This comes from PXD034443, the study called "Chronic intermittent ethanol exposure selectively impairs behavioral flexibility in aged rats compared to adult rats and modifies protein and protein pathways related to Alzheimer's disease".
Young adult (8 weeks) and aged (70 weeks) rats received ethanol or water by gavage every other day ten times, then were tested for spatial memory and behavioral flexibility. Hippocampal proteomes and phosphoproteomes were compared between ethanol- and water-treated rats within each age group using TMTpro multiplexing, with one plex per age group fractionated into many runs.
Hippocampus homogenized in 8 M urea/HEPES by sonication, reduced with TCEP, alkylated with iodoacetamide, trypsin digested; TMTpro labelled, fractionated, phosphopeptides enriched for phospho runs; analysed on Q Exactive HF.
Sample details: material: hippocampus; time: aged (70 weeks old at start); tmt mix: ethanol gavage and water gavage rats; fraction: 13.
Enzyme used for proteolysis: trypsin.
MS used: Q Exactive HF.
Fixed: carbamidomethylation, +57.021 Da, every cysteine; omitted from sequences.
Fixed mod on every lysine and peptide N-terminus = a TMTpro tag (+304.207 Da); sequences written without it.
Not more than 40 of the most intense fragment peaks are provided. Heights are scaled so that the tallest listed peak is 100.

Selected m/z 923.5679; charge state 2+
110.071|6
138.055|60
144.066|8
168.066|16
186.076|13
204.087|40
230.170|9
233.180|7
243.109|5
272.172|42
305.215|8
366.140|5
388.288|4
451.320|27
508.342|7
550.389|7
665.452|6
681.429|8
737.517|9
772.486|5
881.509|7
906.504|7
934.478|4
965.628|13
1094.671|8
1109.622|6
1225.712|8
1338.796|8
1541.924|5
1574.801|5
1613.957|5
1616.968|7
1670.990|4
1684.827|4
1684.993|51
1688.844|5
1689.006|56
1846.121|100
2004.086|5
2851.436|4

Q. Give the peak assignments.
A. 305.22 -> cleaved tag, 451.32 -> y1, 508.34 -> y2, 737.52 -> b1, 881.51 -> y5, 965.63 -> b3, 1094.67 -> b4, 1109.62 -> y7, 1225.71 -> b5, 1338.80 -> b6, 1846.12 -> p

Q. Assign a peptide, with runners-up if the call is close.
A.
  KLDEMLGK [99%]